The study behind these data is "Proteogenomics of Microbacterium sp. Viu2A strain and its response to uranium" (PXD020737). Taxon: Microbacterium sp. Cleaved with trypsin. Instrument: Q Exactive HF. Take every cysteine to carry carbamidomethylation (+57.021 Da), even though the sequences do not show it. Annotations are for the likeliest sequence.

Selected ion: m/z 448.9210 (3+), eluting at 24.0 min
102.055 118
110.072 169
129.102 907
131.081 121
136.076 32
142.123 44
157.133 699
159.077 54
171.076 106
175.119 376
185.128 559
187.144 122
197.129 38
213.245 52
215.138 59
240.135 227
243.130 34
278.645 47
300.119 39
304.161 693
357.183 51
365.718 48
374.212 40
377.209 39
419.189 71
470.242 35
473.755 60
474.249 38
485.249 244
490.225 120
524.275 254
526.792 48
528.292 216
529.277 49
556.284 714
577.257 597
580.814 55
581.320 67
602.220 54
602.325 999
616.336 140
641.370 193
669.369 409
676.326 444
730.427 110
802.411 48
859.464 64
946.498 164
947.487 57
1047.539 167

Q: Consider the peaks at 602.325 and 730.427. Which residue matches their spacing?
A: Spacing 128.102 -> lysine (K), residue mass 128.095.

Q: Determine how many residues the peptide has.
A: 12 residues long.

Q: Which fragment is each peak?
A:
ion	m/z
y(1) +R	175.119
y(3) +TT	377.209
y(5) +PQ	602.325
y(6) +K	730.427
y(6)^2	365.718
y(7) +E	859.464
y(8) +S	946.498
y(8)^2	473.755
y(9) +T	1047.539
y(9)^2	524.275
y(10)^2 +I	580.814
y(11)^2 +A	616.336
b(2) +IA	185.128
b(10)-NH3^2	526.792
a(2)	157.133
immonium E	102.055
y(10)^2+i	581.320

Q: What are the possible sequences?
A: IAITSEKPQTTR
How sure: secure, 99%
Apparently also in the isolation window: RAEQALVSADER/3 at m/z 448.90, with y(2) 304.161, y(3) 419.189, b(4) 485.249, y(4) 490.225, b(5) 556.284, y(5) 577.257, b(6) 669.369, y(6) 676.326